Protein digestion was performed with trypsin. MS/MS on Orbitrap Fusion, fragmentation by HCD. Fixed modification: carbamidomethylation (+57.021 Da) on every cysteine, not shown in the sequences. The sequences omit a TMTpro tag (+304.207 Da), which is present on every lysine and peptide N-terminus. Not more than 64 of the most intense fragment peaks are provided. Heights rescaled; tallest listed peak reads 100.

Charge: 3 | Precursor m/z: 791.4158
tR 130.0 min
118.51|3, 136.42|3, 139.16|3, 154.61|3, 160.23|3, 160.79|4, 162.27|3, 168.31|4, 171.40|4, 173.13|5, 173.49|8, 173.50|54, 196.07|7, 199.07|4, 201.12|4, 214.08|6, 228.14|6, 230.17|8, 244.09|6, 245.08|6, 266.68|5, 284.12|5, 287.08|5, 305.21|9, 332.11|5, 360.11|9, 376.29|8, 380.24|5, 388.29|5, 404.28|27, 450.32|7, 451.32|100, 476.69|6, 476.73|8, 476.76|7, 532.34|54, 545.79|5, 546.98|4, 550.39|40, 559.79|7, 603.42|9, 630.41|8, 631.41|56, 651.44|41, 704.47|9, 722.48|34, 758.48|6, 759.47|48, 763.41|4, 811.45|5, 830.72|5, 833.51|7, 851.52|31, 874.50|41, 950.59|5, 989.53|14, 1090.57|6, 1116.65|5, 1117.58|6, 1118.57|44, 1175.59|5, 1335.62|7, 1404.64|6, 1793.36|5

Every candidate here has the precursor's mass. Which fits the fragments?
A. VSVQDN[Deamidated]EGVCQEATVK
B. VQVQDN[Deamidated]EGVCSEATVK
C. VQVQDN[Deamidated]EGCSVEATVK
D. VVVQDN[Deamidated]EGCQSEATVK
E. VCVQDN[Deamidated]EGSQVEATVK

C, that is, VQVQDN[Deamidated]EGCSVEATVK. Matched b and y ions per candidate: 6 for A, 13 for B, 15 for C, 6 for D and 7 for E.

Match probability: 99%
Peak assignments: y1 = 451.32, b3 = 631.41, b2 = 532.34, b4 = 759.47, b7 = 1118.57, y3 = 651.44, b5 = 874.50, y2 = 550.39, y4 = 722.48, y5 = 851.52, b1 = 404.28, b6 = 989.53, DN[Deamidated]E internal = 360.11, y4-H2O = 704.47, whole tag = 305.21, a3 = 603.42, a1 = 376.29, y5-H2O = 833.51, b9 = 1335.62, b10-H2O = 1404.64, N[Deamidated]E internal = 245.08, QV internal = 228.14, QD internal = 244.09, a7 = 1090.57, b8 = 1175.59, y6 = 950.59, TV-CO internal = 173.13, TV internal = 201.12